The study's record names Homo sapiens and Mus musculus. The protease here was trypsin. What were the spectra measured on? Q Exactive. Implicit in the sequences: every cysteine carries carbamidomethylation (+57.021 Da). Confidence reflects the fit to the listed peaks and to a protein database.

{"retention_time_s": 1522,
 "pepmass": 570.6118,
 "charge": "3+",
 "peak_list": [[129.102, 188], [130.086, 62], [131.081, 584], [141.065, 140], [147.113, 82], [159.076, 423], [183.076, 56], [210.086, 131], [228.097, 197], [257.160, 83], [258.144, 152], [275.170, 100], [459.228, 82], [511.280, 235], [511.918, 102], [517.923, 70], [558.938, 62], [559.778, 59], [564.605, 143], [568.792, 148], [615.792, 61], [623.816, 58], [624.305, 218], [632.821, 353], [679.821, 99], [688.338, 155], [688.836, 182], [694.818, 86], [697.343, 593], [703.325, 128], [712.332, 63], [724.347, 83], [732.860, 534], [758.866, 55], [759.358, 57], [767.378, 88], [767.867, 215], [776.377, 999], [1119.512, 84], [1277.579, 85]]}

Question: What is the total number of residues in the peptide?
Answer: It has 15 residues.

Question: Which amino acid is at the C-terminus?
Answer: Lysine (K).

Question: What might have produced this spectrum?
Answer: GTSAEQDNRFSNKQK
Probability: 0.99

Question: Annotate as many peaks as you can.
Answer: 147.11: y(1), 275.17: y(2), 511.28: y(8)^2, 568.79: y(9)^2, 632.82: y(10)^2, 697.34: y(11)^2, 732.86: y(12)^2, 776.38: y(13)^2, 517.92: y(13)^3, 159.08: b(2), 129.10: y(1)-H2O, 130.09: y(1)-NH3, 257.16: y(2)-H2O, 258.14: y(2)-NH3, 623.82: y(10)-H2O^2, 624.31: y(10)-NH3^2, 688.34: y(11)-H2O^2, 688.84: y(11)-NH3^2, 724.35: y(12)-NH3^2, 767.38: y(13)-H2O^2, 767.87: y(13)-NH3^2, 141.07: b(2)-H2O, 228.10: b(3)-H2O, 131.08: a(2), 564.61: precursor-H2O^3